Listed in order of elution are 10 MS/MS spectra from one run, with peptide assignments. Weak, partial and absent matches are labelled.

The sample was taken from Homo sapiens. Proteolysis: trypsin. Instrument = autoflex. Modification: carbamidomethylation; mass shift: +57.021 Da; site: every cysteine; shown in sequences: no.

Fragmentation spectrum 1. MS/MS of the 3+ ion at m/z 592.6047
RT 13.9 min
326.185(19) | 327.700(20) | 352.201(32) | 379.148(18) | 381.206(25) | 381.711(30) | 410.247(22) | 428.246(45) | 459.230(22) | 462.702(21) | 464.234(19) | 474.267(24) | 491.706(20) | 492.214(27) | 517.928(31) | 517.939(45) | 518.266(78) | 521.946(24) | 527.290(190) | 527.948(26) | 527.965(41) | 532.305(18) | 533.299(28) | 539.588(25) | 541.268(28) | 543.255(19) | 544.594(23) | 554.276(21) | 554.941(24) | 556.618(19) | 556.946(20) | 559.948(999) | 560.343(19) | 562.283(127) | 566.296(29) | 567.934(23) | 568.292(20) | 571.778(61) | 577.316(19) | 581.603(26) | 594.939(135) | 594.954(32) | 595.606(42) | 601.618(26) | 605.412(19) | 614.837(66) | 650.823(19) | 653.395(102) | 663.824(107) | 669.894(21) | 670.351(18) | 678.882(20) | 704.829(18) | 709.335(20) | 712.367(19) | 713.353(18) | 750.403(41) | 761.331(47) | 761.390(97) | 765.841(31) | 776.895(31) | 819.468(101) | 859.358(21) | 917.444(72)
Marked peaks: 428.25: y4, 653.40: y6, 917.44: y8, 459.23: y8++, 571.78: y10++, 663.82: y12++, 859.36: b8, 410.25: y4-H2O, 819.47: y8-H3PO4, 474.27: y9-H3PO4++, 614.84: y12-H3PO4++, 678.88: y13-H3PO4++, 352.20: b4-H3PO4, 761.39: b8-H3PO4, 381.21: b8-H3PO4++, 559.95: parent-H3PO4+++
Top candidate: GS(ph)PKPSPQPS(ph)PKPSPK
Chance of being right: 0.90
Runners-up: -

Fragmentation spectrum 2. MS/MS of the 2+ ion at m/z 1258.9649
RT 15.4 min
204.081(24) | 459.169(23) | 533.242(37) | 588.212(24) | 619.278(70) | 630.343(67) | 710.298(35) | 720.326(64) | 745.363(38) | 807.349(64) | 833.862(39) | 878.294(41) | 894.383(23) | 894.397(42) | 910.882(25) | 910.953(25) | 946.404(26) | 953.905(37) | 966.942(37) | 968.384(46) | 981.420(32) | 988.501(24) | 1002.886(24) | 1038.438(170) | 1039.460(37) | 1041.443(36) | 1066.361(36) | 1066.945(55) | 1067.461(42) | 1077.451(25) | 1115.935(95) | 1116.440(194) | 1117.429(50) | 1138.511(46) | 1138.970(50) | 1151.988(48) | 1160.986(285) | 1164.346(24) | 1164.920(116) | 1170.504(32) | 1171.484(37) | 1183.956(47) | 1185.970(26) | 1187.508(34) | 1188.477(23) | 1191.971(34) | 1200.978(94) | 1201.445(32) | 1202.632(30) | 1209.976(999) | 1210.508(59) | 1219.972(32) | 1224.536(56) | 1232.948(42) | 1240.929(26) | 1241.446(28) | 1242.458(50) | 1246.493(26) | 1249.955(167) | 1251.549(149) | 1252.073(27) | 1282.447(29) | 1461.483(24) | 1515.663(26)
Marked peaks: 619.28: y6, 720.33: y7, 807.35: y8, 894.40: y9, 981.42: y10, 1038.44: y11, 1224.54: y13, 968.38: y19++, 1164.92: y22++, 1164.35: b10, 1002.89: y20-H3PO4++, 1115.94: y22-H3PO4++, 1066.36: b10-H3PO4, 1282.45: b12-H3PO4, 1461.48: b13-H2O, 1209.98: parent-H3PO4++, 1249.96: parent-H2O++, 1116.44: y22-H3PO4++ iso1
Top candidate: STPES(ph)GDS(ph)DKESVGSSSTSNEGGR
Chance of being right: 0.95
Runners-up: -

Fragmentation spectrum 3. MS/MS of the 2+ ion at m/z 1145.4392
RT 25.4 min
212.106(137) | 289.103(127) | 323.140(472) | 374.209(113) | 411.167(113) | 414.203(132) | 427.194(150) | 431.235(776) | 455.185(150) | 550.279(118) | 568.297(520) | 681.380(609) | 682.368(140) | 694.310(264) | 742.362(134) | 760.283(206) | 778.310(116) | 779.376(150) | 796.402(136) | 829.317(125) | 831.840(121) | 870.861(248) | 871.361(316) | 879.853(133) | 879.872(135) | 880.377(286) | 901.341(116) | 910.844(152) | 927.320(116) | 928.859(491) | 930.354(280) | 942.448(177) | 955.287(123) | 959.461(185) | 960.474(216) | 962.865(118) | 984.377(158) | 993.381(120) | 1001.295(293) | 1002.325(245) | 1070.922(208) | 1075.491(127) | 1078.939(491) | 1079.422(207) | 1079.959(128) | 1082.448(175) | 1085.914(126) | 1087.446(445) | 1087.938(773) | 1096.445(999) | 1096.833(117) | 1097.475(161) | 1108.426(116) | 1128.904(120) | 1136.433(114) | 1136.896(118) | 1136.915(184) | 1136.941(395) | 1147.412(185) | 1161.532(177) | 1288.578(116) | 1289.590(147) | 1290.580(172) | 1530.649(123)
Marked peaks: 374.21: y3, 431.24: y4, 568.30: y5, 681.38: y6, 796.40: y7, 959.46: y8, 1161.53: y10, 928.86: y16++, 760.28: b7, 414.20: y4-NH3, 779.38: y7-NH3, 942.45: y8-NH3, 879.87: y16-H3PO4++, 984.38: y17-NH3++, 829.32: b8-H2O, 1096.45: parent-H3PO4++, 1136.43: parent-H2O++, 1136.92: parent-NH3++, 455.19: internal QPDN
Top candidate: SSMQPDNSS(ph)DSDYDLHGAQR
Chance of being right: 0.65
Runners-up: SSMQPDNS(ph)SDSDYDLHGAQR [0.20]
Localization is not certain.

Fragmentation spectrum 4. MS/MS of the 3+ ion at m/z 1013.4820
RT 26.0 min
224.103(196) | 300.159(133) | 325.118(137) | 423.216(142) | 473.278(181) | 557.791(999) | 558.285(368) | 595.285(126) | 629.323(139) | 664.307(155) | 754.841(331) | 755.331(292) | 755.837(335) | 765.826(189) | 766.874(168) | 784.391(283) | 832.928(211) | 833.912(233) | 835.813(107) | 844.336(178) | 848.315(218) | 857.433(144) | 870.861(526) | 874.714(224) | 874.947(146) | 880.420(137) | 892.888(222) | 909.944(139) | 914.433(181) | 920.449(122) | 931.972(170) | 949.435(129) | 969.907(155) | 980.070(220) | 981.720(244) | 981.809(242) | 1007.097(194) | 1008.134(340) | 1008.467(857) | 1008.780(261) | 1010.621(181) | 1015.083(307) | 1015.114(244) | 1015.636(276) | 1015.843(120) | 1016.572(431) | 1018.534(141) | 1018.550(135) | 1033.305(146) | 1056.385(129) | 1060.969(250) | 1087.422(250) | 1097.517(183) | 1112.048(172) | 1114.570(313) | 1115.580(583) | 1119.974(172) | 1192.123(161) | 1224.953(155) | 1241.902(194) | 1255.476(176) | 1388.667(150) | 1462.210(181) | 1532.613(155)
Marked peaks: 1114.57: y10, 557.79: y10++, 784.39: y15++, 832.93: y16++, 931.97: y18++, 595.29: b5, 870.86: b16++, 629.32: y5-H2O, 874.95: y17-NH3++, 664.31: b6-H3PO4, 949.44: b9-H3PO4
Top candidate: NSQKHS(ph)PTSEPTPPGDALPPVSSPHTHR
Chance of being right: 0.50
Runners-up: NSQKHSPTS(ph)EPTPPGDALPPVSSPHTHR [0.35]
Localization is not certain.

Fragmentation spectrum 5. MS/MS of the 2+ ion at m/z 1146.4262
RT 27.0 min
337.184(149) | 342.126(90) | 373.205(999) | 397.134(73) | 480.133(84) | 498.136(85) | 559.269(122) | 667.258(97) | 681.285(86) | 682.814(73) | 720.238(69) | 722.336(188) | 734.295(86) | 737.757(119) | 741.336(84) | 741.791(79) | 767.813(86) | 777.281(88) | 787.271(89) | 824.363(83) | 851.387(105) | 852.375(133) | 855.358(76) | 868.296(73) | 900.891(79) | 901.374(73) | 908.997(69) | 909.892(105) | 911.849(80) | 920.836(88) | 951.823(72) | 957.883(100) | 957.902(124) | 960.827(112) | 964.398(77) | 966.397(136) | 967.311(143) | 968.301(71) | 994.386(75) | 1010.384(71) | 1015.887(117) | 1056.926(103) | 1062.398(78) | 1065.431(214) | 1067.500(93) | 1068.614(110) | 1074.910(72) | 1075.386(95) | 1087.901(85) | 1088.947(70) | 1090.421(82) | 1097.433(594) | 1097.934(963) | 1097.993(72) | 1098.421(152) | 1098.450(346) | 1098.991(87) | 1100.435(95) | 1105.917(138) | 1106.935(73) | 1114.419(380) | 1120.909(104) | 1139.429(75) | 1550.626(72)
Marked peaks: 373.21: y3, 559.27: y5, 722.34: y6, 851.39: y7, 957.88: y16++, 967.31: b8, 682.81: y12-H3PO4++, 966.40: y17-H3PO4++, 1097.43: parent-H3PO4++, 1114.42: parent-CH4SO++, 1097.93: parent-H3PO4++ iso1
Top candidate: M(ox)DDDSYSHHS(ph)GLEYADPEK
Chance of being right: 0.90
Runners-up: -

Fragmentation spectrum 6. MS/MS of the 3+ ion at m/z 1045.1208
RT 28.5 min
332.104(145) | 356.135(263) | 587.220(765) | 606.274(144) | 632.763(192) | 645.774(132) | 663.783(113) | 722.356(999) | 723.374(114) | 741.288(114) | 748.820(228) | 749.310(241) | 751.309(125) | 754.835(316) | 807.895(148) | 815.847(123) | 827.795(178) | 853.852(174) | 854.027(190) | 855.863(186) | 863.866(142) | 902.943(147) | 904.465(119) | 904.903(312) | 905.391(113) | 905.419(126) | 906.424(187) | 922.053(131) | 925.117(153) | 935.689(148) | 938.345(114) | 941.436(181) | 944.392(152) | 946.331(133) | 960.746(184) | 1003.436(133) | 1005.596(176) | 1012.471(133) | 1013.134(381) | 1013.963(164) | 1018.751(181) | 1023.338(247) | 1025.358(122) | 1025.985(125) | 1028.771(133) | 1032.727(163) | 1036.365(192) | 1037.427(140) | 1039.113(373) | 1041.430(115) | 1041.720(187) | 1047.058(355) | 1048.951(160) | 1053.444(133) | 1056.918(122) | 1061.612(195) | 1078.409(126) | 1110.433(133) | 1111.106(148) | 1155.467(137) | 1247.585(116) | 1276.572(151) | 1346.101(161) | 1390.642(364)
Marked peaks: 1247.59: y12, 722.36: y14++, 904.90: y17++, 1346.10: y28++, 356.14: b3, 587.22: b6, 741.29: b8, 1003.44: y9-NH3, 1039.11: parent-H2O+++
Top candidate: SHMSGSPGPGGSNTAPST(ph)PVIGGSDKPGMEEK
Chance of being right: 0.35
Runners-up: SHMSGSPGPGGSNTAPS(ph)TPVIGGSDKPGMEEK [0.20]
Localization is not certain.

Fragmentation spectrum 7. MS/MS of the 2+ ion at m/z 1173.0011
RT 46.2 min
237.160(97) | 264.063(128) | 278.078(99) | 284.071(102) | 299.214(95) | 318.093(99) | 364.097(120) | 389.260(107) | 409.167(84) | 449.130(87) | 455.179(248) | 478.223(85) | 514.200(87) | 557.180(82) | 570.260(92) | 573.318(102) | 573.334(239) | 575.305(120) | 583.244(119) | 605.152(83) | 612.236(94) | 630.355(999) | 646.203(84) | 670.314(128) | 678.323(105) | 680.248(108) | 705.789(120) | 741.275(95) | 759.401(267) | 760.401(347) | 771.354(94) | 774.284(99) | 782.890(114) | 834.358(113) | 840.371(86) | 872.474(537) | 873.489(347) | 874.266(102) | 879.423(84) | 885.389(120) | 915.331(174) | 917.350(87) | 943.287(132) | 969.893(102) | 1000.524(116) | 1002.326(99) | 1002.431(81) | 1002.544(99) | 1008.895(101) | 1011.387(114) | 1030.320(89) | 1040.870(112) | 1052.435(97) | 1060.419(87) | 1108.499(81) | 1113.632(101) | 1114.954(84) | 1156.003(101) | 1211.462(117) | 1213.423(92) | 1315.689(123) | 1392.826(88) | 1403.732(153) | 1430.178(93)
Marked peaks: 573.33: y5, 630.36: y6, 759.40: y7, 872.47: y8, 1000.52: y9, 1113.63: y10, 1315.69: y12, 1108.50: y20++, 943.29: b8, 1030.32: b9, 455.18: b4-H2O, 1002.33: a9, 318.09: internal DDS
Top candidate: ELDDSSS(ph)ESSDLQLEGPSTLR
Chance of being right: 0.35
Runners-up: ELDDS(ph)SSESSDLQLEGPSTLR [0.20]; ELDDSS(ph)SESSDLQLEGPSTLR [0.20]; ELDDSSSES(ph)SDLQLEGPSTLR [0.15]
Localization is not certain.

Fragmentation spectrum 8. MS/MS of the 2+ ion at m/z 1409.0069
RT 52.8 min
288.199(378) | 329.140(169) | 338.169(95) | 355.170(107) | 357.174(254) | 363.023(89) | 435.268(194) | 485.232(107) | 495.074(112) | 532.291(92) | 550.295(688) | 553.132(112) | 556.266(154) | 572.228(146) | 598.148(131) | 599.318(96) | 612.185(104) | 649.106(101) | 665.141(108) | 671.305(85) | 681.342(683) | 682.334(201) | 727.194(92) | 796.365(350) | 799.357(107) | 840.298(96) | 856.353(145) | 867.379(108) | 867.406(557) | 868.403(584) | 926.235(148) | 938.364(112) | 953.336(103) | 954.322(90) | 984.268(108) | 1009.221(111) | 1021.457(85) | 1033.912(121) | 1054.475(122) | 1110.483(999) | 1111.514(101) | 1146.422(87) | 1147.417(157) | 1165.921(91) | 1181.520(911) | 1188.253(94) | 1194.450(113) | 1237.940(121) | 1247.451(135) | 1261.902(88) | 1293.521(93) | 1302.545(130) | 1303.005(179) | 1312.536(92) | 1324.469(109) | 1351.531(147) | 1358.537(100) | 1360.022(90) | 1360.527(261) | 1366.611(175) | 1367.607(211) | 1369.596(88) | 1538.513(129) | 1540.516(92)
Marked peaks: 288.20: y2, 435.27: y3, 550.30: y4, 681.34: y5, 796.37: y6, 867.41: y7, 1110.48: y10, 1181.52: y11, 1366.61: y14, 357.17: b3, 556.27: b5, 671.31: b6, 953.34: b8, 532.29: y4-H2O, 1146.42: y22-H3PO4++, 1538.51: b15-H3PO4, 1360.02: parent-H3PO4++, 868.40: y7 iso1, 1360.53: parent-H3PO4++ iso1, 1367.61: y14 iso1
Top candidate: VQEAQDS(ph)DSDS(ph)EGGAAGGEADMDFLR
Chance of being right: 0.40
Runners-up: VQEAQDSDS(ph)DS(ph)EGGAAGGEADMDFLR [0.30]; VQEAQDS(ph)DS(ph)DSEGGAAGGEADMDFLR [0.30]
Localization is not certain.

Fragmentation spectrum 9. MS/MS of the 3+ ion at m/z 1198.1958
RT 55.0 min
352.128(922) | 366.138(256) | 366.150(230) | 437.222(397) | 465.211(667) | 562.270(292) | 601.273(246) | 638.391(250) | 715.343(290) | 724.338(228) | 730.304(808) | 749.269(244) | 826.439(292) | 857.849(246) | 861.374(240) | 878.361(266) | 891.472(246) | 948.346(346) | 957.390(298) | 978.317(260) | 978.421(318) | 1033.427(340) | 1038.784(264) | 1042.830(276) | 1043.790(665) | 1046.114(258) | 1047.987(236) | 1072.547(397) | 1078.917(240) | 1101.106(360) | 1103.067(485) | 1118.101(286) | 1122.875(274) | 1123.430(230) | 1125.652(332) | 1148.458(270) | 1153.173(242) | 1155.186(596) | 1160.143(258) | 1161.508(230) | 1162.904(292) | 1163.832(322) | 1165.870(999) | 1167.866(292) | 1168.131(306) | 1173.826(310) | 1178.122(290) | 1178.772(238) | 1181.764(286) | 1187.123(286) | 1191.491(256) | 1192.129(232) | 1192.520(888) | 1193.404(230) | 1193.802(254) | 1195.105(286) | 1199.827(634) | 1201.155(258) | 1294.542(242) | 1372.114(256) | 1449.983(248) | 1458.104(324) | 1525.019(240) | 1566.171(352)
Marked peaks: 730.30: y6, 857.85: y15++, 352.13: b3, 465.21: b4, 1458.10: y26-NH3++
Top candidate: MGYLPVQTVLEGDNMETPASS(ph)PQLSHDDTHSR
Chance of being right: 0.25
Runners-up: MGYLPVQTVLEGDNMETPASSPQLS(ph)HDDTHSR [0.20]; MGYLPVQTVLEGDNMETPAS(ph)SPQLSHDDTHSR [0.10]
Localization is not certain.

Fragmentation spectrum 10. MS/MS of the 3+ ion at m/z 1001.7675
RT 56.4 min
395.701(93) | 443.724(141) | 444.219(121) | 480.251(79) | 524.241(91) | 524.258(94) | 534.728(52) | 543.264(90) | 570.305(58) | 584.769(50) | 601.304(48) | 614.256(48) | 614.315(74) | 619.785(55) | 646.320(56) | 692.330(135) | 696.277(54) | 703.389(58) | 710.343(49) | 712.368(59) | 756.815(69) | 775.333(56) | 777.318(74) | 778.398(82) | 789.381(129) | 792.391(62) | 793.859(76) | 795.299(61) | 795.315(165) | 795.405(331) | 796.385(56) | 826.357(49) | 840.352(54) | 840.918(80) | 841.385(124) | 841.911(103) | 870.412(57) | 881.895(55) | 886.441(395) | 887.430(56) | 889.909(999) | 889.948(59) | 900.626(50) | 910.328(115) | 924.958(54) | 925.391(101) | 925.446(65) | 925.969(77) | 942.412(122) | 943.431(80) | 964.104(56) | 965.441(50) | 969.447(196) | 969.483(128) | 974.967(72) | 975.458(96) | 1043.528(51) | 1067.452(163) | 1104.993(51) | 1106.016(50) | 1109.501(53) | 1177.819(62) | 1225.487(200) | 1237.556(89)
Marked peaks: 480.25: y4, 692.33: y6, 789.38: y7, 886.44: y8, 443.72: y8++, 1067.45: y9, 1237.56: y11, 841.39: y15++, 889.91: y16++, 925.45: y17++, 1104.99: y20++, 795.32: b7, 910.33: b8, 1225.49: b11, 969.48: y9-H3PO4, 570.31: y11-H3PO4++, 792.39: y15-H3PO4++, 840.92: y16-H3PO4++, 924.96: y18-H3PO4++, 965.44: y18-NH3++
Top candidate: NMTS(ph)PIADFPAPPPYSAVT(ph)PPPDAFSR
Chance of being right: 0.80
Runners-up: NMT(ph)SPIADFPAPPPYSAVT(ph)PPPDAFSR [0.10]
Localization is not certain.